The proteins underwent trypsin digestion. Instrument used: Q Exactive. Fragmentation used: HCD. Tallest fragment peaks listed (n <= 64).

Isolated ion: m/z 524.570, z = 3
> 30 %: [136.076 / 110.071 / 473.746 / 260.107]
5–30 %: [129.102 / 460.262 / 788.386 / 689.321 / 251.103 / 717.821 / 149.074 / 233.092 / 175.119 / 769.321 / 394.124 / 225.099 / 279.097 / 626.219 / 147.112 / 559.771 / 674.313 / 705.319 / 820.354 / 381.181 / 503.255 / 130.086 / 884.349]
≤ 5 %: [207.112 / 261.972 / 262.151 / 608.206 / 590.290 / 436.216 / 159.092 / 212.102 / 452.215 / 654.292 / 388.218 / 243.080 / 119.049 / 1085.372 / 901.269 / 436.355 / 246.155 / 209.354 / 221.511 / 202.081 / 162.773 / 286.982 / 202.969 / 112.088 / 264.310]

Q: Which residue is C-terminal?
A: R (arginine).

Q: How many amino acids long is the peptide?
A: The peptide is 13 residues long.

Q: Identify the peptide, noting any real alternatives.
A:
* HSNDGDWRDQVSR: 99%

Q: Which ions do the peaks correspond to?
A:
110.071,imm. H
473.746,y7++
717.821,y12++
175.119,y1+
225.099,b2+
626.219,b6+
559.771,y9++
674.313,y11++
262.151,y2+
608.206,b6-H2O+
159.092,imm. W
112.088,imm. R-NH3
Probable co-eluting peptide: YDDMAASM(ox)K (2+), giving y1+ 147.112, b2+ 279.097, y3+ 381.181, b3+ 394.124, y4+ 452.215, y6+ 654.292, y7+ 769.321, y8+ 884.349